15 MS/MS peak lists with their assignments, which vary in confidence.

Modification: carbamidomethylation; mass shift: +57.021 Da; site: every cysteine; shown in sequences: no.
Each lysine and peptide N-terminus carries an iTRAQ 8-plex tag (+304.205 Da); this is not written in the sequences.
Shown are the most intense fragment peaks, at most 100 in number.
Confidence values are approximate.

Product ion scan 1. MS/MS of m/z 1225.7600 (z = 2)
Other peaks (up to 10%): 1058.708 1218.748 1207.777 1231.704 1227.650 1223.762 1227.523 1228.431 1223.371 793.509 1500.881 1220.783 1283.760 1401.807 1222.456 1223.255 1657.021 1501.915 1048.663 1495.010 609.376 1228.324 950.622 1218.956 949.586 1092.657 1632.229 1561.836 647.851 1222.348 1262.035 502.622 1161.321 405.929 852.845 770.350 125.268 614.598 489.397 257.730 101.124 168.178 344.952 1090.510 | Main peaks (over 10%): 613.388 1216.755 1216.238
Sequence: AGVATALETIGLVGVIAGTK selected as M+1
Probability: 50%
Other possibilities: none found
Precursor neutral mass: 2449.505 Da (M+1 peak)
Peak labels: y3 at 609.376, y5 at 793.509, y7 at 949.586, y8 at 1048.663, y10 at 1218.748, b10 at 1231.704, b12 at 1401.807, b13 at 1500.881, y14-18 at 1657.021, p-18^2 at 1216.238, p-17^2 at 1216.755

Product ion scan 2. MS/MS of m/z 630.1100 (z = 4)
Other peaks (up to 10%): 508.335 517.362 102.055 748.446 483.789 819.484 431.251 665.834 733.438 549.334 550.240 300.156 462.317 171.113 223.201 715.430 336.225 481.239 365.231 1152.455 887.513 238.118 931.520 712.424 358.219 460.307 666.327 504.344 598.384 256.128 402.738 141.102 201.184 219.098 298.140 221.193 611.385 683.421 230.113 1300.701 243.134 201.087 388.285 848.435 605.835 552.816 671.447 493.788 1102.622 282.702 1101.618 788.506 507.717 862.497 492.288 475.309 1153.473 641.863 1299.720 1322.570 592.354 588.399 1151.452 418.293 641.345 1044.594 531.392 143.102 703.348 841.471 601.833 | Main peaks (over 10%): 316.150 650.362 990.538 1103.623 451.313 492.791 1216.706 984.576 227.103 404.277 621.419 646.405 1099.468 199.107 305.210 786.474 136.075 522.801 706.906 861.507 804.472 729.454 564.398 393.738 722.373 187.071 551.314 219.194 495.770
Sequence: VLESAGEIIPTGPGAAKPEA selected as M+2
Probability: 99%
Other possibilities: none found
Modifications: only the fixed ones
Theoretical neutral mass: 2514.4155 Da
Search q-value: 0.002
Precursor neutral mass: 2516.411 Da (M+2 peak)
Peak labels: y2 at 219.098, y3 at 316.150, y4 at 748.446, y5 at 819.484, y8 at 1044.594, y8^2 at 522.801, y9 at 1101.618, y9^2 at 551.314, y10^2 at 601.833, y11 at 1299.720, y11^2 at 650.362, y12^2 at 706.906, b1 at 404.277, b2 at 517.362, b3 at 646.405, b4 at 733.438, b5 at 804.472, b6 at 861.507, b7 at 990.538, b8 at 1103.623, b9 at 1216.706, y2-18 at 201.087, y3-18 at 298.140, b4-18 at 715.430, b5-18 at 786.474, int PT-28 at 171.113, int GE at 187.071, int PT at 199.107, int PE at 227.103, int PTG-18 at 238.118, int LE at 243.134, int PTG at 256.128, int GEI at 300.156, int PTGPGA at 481.239, int AK at 504.344, int PGAAK at 729.454, Imm-E at 102.055, intact tag at 305.210, y9+i at 1102.622

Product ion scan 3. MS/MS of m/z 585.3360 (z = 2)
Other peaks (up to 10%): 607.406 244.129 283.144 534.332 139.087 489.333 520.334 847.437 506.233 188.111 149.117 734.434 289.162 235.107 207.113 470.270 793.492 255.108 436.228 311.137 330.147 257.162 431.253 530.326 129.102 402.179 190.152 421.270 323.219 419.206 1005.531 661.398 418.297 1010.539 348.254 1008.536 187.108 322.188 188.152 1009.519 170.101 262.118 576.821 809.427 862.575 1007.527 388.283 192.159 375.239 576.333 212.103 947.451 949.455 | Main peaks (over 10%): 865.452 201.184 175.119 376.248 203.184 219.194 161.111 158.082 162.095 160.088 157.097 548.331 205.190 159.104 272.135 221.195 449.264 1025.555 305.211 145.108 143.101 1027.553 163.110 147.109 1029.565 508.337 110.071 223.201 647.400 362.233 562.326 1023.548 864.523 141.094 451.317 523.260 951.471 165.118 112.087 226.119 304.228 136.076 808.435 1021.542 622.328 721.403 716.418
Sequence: GSVVSFNR
Probability: 99%
Other possibilities: none found
Modifications: only the fixed ones
Theoretical neutral mass: 1168.6507 Da
Precursor neutral mass: 1168.657 Da
Peak labels: y1 at 175.119, y2 at 289.162, y3 at 436.228, y4 at 523.260, y5 at 622.328, y6 at 721.403, y7 at 808.435, b1 at 362.233, b2 at 449.264, b3 at 548.331, b4 at 647.400, b5 at 734.434, y2-17 at 272.135, y3-17 at 419.206, y4-17 at 506.233, b2-18 at 431.253, b3-18 at 530.326, b5-18 at 716.418, a2 at 421.270, a3 at 520.334, p-18^2 at 576.333, p-17^2 at 576.821, Imm-R-17 at 112.087, intact tag at 305.211

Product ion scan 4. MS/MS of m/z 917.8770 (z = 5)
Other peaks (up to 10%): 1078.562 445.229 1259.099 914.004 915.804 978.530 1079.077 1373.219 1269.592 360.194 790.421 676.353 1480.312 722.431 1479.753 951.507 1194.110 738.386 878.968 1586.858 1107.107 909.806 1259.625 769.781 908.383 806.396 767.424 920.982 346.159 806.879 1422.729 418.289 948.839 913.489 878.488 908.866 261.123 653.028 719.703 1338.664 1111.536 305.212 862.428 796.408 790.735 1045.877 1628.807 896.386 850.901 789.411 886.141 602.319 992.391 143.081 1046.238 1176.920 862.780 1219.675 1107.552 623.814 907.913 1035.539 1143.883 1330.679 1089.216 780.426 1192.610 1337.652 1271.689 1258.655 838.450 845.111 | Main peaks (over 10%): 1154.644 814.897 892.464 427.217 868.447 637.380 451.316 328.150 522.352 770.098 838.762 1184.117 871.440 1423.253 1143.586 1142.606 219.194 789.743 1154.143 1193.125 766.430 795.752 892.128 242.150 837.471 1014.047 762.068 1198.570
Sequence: IIENDGFTEKAEAEGATFAAAVLPYVASCNAEDAK
Probability: 99%
Other possibilities: none found
Modifications: only the fixed ones
Theoretical neutral mass: 4584.3462 Da
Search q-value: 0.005
Precursor neutral mass: 4584.349 Da
Peak labels: y1 at 451.316, y2 at 522.352, y3 at 637.380, y4 at 766.430, y5 at 837.471, y6 at 951.507, y7 at 1111.536, y8 at 1198.570, y9 at 1269.592, y12 at 1628.807, y12^2 at 814.897, y13^2 at 871.440, y14^2 at 920.982, b1 at 418.289, b10^2 at 878.488, b11^2 at 914.004, b12^2 at 978.530, b13^2 at 1014.047, b14^2 at 1078.562, b16^2 at 1142.606, b17^2 at 1193.125, b21^2 at 1373.219, b22^2 at 1422.729, y12-17^2 at 806.396, y13-18^2 at 862.428, b17-18^2 at 1184.117, int AAV at 242.150, int PYV at 360.194, intact tag at 305.212

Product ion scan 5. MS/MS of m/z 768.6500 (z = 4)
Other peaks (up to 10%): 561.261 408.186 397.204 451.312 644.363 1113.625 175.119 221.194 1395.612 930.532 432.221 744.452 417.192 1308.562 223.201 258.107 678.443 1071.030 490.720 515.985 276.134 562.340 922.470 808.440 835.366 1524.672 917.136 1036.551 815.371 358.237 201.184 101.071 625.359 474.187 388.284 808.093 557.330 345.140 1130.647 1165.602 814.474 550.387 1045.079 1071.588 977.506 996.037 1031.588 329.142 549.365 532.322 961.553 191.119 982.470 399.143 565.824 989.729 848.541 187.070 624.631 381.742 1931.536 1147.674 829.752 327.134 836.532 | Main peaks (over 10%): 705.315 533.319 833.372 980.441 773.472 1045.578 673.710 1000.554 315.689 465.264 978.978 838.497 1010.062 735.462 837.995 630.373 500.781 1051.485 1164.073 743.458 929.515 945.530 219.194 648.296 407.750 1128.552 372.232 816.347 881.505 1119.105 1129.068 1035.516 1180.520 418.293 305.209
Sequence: LDPLADALKESQEAFQGSEQER selected as M+2
Probability: 99%
Other possibilities: none found
Modifications: only the fixed ones
Theoretical neutral mass: 3068.5876 Da
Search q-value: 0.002
Precursor neutral mass: 3070.571 Da (M+2 peak)
Peak labels: y1 at 175.119, y3 at 432.221, y4 at 561.261, y5 at 648.296, y6 at 705.315, y7 at 833.372, y7^2 at 417.192, y8 at 980.441, y8^2 at 490.720, y9 at 1051.485, y10 at 1180.520, y11 at 1308.562, y12 at 1395.612, y13 at 1524.672, y14^2 at 978.978, y15^2 at 1035.516, y16^2 at 1071.030, y17^2 at 1128.552, y18^2 at 1164.073, b1 at 418.293, b2 at 533.319, b3 at 630.373, b4 at 743.458, b6 at 929.515, b7 at 1000.554, b8 at 1113.625, b9^2 at 773.472, b10^2 at 837.995, b11^2 at 881.505, b12^2 at 945.530, b13^2 at 1010.062, b14^2 at 1045.578, b15^2 at 1119.105, y7-18 at 815.371, y7-17 at 816.347, y7-18^2 at 408.186, int AD at 187.070, int QE at 258.107, int FQ at 276.134, int QEA at 329.142, int ESQ at 345.140, int DPLA at 397.204, Imm-Q at 101.071, intact tag at 305.209, b10^2+i at 838.497

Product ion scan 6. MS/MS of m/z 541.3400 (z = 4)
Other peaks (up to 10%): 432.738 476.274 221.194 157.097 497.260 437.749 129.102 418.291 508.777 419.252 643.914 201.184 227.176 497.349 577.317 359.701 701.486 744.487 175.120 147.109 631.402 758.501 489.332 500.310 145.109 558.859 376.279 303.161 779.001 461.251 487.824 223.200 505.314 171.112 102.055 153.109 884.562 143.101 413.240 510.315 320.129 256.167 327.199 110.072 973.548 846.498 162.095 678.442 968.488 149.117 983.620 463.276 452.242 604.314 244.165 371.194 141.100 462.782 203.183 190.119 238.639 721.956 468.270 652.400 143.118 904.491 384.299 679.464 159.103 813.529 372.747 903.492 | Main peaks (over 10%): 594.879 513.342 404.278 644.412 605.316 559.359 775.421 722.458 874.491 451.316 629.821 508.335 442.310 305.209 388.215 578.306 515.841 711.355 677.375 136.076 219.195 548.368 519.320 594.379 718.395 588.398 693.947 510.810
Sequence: NGEIGVVASFKK selected as M+1
Probability: 99%
Other possibilities: none found
Modifications: only the fixed ones
Theoretical neutral mass: 2160.3035 Da
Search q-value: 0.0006
Precursor neutral mass: 2161.331 Da (M+1 peak)
Peak labels: y1 at 451.316, y2^2 at 442.310, y3^2 at 515.841, y4^2 at 559.359, y5^2 at 594.879, y6^2 at 644.412, y7^2 at 693.947, y8^2 at 722.458, y9^2 at 779.001, b1 at 419.252, b2 at 476.274, b3 at 605.316, b4 at 718.395, b5 at 775.421, b6 at 874.491, b7 at 973.548, a3 at 577.317, a6 at 846.498, int GV-28 at 129.102, int IG-28 at 143.118, int GV at 157.097, int IG at 171.112, int GVVA at 327.199, Imm-E at 102.055, intact tag at 305.209

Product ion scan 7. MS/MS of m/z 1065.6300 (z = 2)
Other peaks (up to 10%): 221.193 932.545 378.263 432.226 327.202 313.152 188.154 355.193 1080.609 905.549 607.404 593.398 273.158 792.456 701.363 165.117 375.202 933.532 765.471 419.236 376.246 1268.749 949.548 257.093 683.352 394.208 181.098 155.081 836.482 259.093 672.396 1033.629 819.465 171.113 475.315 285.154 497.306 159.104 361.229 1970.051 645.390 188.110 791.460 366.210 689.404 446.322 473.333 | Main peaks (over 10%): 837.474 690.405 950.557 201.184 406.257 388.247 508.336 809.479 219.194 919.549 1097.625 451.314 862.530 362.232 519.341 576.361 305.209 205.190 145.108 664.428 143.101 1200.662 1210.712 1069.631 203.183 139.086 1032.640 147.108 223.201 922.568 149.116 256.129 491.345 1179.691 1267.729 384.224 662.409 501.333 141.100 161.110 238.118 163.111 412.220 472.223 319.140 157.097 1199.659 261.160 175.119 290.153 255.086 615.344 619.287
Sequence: TLGNFLFLGPTGVGK selected as M+1
Probability: 99%
Other possibilities: none found
Modifications: only the fixed ones
Theoretical neutral mass: 2128.2506 Da
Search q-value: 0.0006
Precursor neutral mass: 2129.245 Da (M+1 peak)
Peak labels: y1 at 451.314, y2 at 508.336, y3 at 607.404, y4 at 664.428, y5 at 765.471, y6 at 862.530, y7 at 919.549, y8 at 1032.640, y9 at 1179.691, b1 at 406.257, b2 at 519.341, b3 at 576.361, b4 at 690.405, b5 at 837.474, b6 at 950.557, b7 at 1097.625, b8 at 1210.712, b9 at 1267.729, b2-18 at 501.333, b4-18 at 672.396, b5-18 at 819.465, b6-18 at 932.545, b6-17 at 933.532, b7-17 at 1080.609, a1 at 378.263, a2 at 491.345, a4 at 662.409, a5 at 809.479, a6 at 922.568, a7 at 1069.631, int GP at 155.081, int GV at 157.097, int LG at 171.113, int GPT-18 at 238.118, int GPT at 256.129, int FL at 261.160, int LGN at 285.154, int GNF at 319.140, int PTGV at 355.193, int NFL at 375.202, int PTGVG at 412.220, intact tag at 305.209

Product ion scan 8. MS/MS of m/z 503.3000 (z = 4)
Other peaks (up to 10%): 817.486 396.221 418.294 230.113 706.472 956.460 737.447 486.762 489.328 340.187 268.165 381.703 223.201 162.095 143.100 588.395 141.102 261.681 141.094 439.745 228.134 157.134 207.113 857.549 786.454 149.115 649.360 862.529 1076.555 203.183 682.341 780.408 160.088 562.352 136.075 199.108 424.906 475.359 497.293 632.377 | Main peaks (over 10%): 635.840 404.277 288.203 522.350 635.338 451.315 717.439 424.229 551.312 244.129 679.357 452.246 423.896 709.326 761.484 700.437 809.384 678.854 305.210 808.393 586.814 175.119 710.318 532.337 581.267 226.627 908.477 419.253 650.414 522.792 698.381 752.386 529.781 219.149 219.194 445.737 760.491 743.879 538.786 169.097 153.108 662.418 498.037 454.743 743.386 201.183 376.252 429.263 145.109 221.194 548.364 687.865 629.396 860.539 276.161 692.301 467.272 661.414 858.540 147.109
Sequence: NLM[Oxidation]TQPAVQALAK selected as M+1
Probability: 90%
Other possibilities: none found
Modifications: oxidation on M3
Theoretical neutral mass: 2008.1601 Da
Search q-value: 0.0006
Precursor neutral mass: 2009.171 Da (M+1 peak)
Peak labels: y1 at 451.315, y2 at 522.350, y2^2 at 261.681, y4 at 706.472, b1 at 419.253, b2 at 532.337, b5 at 908.477, b7 at 1076.555, intact tag at 305.210

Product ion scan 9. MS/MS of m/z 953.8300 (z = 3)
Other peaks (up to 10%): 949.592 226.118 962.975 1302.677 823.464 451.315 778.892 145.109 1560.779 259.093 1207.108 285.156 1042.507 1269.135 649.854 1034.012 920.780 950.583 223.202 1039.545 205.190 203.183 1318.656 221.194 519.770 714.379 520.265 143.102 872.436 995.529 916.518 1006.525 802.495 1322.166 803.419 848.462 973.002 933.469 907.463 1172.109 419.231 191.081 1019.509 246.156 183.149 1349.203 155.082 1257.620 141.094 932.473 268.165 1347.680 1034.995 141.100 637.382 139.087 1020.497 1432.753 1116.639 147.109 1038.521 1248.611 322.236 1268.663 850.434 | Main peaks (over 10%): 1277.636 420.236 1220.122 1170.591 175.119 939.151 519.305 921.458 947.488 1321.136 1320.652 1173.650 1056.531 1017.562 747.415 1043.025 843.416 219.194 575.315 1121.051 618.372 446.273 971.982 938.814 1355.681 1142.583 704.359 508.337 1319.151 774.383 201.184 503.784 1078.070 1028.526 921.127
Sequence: DVVETFFREEEGVTLVEETVAR selected as M+1
Probability: 99%
Other possibilities: none found
Modifications: only the fixed ones
Theoretical neutral mass: 2857.4652 Da
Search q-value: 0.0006
Precursor neutral mass: 2858.468 Da (M+1 peak)
Peak labels: y1 at 175.119, y2 at 246.156, y4 at 446.273, y5 at 575.315, y6 at 704.359, y7 at 803.419, y8 at 916.518, y9 at 1017.562, y10 at 1116.639, y11 at 1173.650, y12 at 1302.677, y14 at 1560.779, y16^2 at 932.473, y18^2 at 1056.531, y19^2 at 1121.051, y20^2 at 1170.591, y21^2 at 1220.122, b1 at 420.236, b2 at 519.305, b3 at 618.372, b4 at 747.415, b5 at 848.462, b6 at 995.529, b7 at 1142.583, b8^2 at 649.854, b9^2 at 714.379, b10^2 at 778.892, b11^2 at 843.416, b13^2 at 921.458, b14^2 at 971.982, b15^2 at 1028.526, b16^2 at 1078.070, b18^2 at 1207.108, b19^2 at 1257.620, y15-17^2 at 850.434, b14-18^2 at 962.975, b15-18^2 at 1019.509, b19-18^2 at 1248.611, p-18^3 at 947.488, int EE at 259.093

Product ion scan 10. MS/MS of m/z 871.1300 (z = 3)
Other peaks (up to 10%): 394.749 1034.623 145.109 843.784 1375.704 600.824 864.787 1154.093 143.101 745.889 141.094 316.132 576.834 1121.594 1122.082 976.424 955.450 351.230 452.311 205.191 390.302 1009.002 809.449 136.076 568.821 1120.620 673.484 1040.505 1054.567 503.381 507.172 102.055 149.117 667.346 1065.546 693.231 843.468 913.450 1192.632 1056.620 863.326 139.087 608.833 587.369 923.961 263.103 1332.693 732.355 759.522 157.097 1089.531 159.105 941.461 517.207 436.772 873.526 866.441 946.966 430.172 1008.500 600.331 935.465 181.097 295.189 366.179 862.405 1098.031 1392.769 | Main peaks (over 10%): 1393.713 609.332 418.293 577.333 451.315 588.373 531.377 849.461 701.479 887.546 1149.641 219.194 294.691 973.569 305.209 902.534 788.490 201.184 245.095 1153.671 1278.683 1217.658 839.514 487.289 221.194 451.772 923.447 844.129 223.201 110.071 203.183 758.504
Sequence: LLGLGEFDEDPM[Oxidation]ANSLHK selected as M+1
Probability: 98%
Other possibilities: none found
Modifications: oxidation on M12
Theoretical neutral mass: 2609.3621 Da
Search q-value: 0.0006
Precursor neutral mass: 2610.368 Da (M+1 peak)
Peak labels: y1 at 451.315, y2 at 588.373, y2^2 at 294.691, y3^2 at 351.230, y4 at 788.490, y4^2 at 394.749, y5 at 902.534, y5^2 at 451.772, y6 at 973.569, y6^2 at 487.289, y7 at 1120.620, y8 at 1217.658, y8^2 at 609.332, y9 at 1332.693, y12^2 at 862.405, y14^2 at 955.450, y16^2 at 1040.505, b1 at 418.293, b2 at 531.377, b4 at 701.479, b5 at 758.504, b6 at 887.546, b7 at 1034.623, b8 at 1149.641, b9 at 1278.683, b10 at 1393.713, y8-64^2 at 577.333, y8-18^2 at 600.331, y8-17^2 at 600.824, y14-64^2 at 923.447, y16-64^2 at 1008.500, b10-18 at 1375.704, a1 at 390.302, a2 at 503.381, a4 at 673.484, p-64^3 at 849.461, p-18^3 at 864.787, int PM[Oxidation] at 245.095, int FD at 263.103, int PM[Oxidation]A at 316.132, int PM[Oxidation]AN at 430.172, int FDED at 507.172, int PM[Oxidation]ANS at 517.207, Imm-E at 102.055, Imm-H at 110.071, intact tag at 305.209, y16-64^2+i at 1009.002

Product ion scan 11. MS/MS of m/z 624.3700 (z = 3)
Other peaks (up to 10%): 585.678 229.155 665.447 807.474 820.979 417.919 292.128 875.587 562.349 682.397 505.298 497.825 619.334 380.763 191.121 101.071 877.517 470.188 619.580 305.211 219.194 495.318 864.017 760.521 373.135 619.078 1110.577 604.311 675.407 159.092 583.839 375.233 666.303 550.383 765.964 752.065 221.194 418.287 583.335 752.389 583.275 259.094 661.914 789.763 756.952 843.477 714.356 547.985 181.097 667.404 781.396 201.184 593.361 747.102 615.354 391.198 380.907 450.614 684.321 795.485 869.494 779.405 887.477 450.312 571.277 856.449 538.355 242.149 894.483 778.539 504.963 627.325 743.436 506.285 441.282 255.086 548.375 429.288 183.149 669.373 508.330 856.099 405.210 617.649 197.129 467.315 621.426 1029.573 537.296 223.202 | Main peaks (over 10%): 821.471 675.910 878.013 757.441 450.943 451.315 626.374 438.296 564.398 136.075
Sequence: SGKIEQVYQIP selected as M+1
Probability: 99%
Other possibilities: none found
Modifications: only the fixed ones
Theoretical neutral mass: 1869.0821 Da
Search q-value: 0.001
Precursor neutral mass: 1870.088 Da (M+1 peak)
Peak labels: y2 at 229.155, y5 at 619.334, b3^2 at 441.282, b4^2 at 497.825, b5^2 at 562.349, b6^2 at 626.374, b7^2 at 675.910, b8^2 at 757.441, b9^2 at 821.471, b10^2 at 878.013, b7-17^2 at 667.404, b10-17^2 at 869.494, int QI at 242.149, int YQ at 292.128, int QVY at 391.198, int YQI at 405.210, Imm-Q at 101.071, Imm-Y at 136.075, intact tag at 305.211

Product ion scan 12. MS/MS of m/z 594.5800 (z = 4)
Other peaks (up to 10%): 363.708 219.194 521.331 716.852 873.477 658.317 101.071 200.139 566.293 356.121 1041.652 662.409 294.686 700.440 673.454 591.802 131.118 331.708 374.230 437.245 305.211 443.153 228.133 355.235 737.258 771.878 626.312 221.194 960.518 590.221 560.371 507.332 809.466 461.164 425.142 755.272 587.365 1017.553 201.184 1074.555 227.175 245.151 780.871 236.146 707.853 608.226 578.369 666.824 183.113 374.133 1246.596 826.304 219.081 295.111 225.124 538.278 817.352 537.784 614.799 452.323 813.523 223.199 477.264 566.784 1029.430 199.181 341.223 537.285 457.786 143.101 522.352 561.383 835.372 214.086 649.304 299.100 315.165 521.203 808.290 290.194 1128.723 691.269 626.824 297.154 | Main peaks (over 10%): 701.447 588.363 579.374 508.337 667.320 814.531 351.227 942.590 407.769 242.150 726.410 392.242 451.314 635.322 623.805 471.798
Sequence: SPVIIQVSN[Deamidated]GGGSFM[Oxidation]AGK selected as M+1
Probability: 90%
Other possibilities: none found
Modifications: deamidation on N9 and oxidation on M15
Theoretical neutral mass: 2373.2824 Da
Precursor neutral mass: 2374.291 Da (M+1 peak)
Peak labels: y1 at 451.314, y2 at 508.337, y3 at 579.374, y3^2 at 290.194, y4 at 726.410, y4^2 at 363.708, y5 at 873.477, y5^2 at 437.245, y6 at 960.518, y8 at 1074.555, y8^2 at 537.784, y9^2 at 566.293, y10 at 1246.596, y10^2 at 623.805, y11^2 at 667.320, y12^2 at 716.852, y13^2 at 780.871, b1 at 392.242, b3 at 588.363, b4 at 701.447, b5 at 814.531, b6 at 942.590, b7 at 1041.652, y4-64 at 662.409, y4-64^2 at 331.708, y10-64^2 at 591.802, y10-18^2 at 614.799, y11-64^2 at 635.322, y11-18^2 at 658.317, y12-18^2 at 707.853, y13-18^2 at 771.878, a3 at 560.371, a4 at 673.454, int II-28 at 199.181, int QV-28 at 200.139, int M[Oxidation]A at 219.081, int II at 227.175, int QV at 228.133, int IQ at 242.150, int FM[Oxidation] at 295.111, int QVS-18 at 297.154, int QVS at 315.165, int IIQ at 355.235, Imm-Q at 101.071, intact tag at 305.211

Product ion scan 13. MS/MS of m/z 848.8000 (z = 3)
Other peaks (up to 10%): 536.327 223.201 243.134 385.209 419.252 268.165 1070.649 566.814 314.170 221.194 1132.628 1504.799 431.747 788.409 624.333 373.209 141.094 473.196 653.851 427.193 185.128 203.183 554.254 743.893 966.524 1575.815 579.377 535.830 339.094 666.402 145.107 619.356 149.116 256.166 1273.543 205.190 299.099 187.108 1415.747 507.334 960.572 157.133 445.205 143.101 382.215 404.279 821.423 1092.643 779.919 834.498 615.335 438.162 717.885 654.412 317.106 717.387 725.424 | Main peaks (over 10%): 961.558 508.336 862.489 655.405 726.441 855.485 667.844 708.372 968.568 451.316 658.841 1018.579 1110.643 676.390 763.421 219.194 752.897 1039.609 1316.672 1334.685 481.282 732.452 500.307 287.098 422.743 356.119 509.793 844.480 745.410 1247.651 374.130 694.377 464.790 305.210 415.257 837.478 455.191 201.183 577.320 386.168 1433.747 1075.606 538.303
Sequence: NGTVSVVGGGDSVAALEAFGK selected as M+1
Probability: 99%
Other possibilities: none found
Modifications: only the fixed ones
Theoretical neutral mass: 2542.3852 Da
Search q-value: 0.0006
Precursor neutral mass: 2543.378 Da (M+1 peak)
Peak labels: y1 at 451.316, y2 at 508.336, y3 at 655.405, y4 at 726.441, y5 at 855.485, y6 at 968.568, y7 at 1039.609, y8 at 1110.643, b1 at 419.252, b3 at 577.320, b4 at 676.390, b5 at 763.421, b6 at 862.489, b7 at 961.558, b8 at 1018.579, b9 at 1075.606, b10 at 1132.628, b11 at 1247.651, b12 at 1334.685, b13 at 1433.747, b14 at 1504.799, b15 at 1575.815, y5-18 at 837.478, b5-18 at 745.410, b6-18 at 844.480, b12-18 at 1316.672, b13-18 at 1415.747, a6 at 834.498, int AL-28 at 157.133, int AL at 185.128, int VS at 187.108, int LE at 243.134, int VVG at 256.166, int GGGD at 287.098, int ALE at 314.170, int GGDS at 317.106, int AALE at 385.209, intact tag at 305.210

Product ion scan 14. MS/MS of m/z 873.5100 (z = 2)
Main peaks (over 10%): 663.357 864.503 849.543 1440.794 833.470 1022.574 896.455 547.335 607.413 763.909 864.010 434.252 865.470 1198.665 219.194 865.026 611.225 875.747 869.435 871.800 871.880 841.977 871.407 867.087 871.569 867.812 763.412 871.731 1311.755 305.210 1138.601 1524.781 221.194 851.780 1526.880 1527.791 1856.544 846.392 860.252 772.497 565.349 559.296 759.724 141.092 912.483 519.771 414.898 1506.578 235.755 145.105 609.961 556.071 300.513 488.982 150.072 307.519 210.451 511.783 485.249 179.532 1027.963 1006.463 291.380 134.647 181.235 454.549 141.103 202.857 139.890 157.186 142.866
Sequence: EISFDLEKR selected as M+1
Probability: 95%
Other possibilities: none found
Modifications: only the fixed ones
Theoretical neutral mass: 1743.9981 Da
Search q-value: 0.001
Precursor neutral mass: 1745.005 Da (M+1 peak)
Peak labels: y2 at 607.413, y4 at 849.543, y7 at 1198.665, y8 at 1311.755, b1 at 434.252, b2 at 547.335, b5 at 896.455, b7 at 1138.601, b4-18 at 763.412, p-18^2 at 864.010, p-17^2 at 864.503, intact tag at 305.210

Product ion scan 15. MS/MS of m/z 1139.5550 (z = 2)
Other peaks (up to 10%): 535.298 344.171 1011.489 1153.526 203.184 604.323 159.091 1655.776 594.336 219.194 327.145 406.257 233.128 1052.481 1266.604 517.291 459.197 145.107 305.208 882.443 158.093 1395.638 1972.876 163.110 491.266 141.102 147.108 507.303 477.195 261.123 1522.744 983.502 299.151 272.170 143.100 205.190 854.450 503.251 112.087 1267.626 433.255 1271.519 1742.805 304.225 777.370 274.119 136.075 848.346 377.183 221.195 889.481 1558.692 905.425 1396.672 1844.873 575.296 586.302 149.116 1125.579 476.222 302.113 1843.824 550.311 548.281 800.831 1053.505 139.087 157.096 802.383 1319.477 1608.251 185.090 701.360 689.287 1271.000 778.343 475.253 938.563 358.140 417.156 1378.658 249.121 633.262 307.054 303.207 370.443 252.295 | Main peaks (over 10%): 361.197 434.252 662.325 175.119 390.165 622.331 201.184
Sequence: ETSPYEITFQDSVDWR selected as M+1
Probability: 99%
Other possibilities: none found
Modifications: only the fixed ones
Theoretical neutral mass: 2276.0904 Da
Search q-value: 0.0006
Precursor neutral mass: 2277.095 Da (M+1 peak)
Peak labels: y1 at 175.119, y2 at 361.197, y3 at 476.222, y4 at 575.296, y5 at 662.325, y7 at 905.425, y8 at 1052.481, y9 at 1153.526, y10 at 1266.604, y11 at 1395.638, y12 at 1558.692, y13 at 1655.776, y14 at 1742.805, y15 at 1843.824, b1 at 434.252, b2 at 535.298, b3 at 622.331, b5 at 882.443, b6 at 1011.489, y1-17 at 158.093, y2-17 at 344.171, y3-17 at 459.197, b2-18 at 517.291, b3-18 at 604.323, a1 at 406.257, a2 at 507.303, a3 at 594.336, a5 at 854.450, int SP-28 at 157.096, int SP at 185.090, int PY-28 at 233.128, int TF at 249.121, int PY at 261.123, int DW-28 at 274.119, int DW at 302.113, int TFQ at 377.183, int PYE at 390.165, int SPYE at 477.195, int PYEI at 503.251, Imm-R-17 at 112.087, Imm-Y at 136.075, Imm-W at 159.091

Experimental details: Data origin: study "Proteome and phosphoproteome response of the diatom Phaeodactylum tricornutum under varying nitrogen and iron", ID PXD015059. The material is from Phaeodactylum tricornutum. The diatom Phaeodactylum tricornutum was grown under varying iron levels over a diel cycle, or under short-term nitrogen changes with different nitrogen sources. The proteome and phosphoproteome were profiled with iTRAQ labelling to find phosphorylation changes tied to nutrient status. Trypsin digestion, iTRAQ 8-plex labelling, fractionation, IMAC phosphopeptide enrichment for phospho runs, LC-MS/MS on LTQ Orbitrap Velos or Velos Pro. Digestion: trypsin. These spectra were measured on LTQ Orbitrap Velos.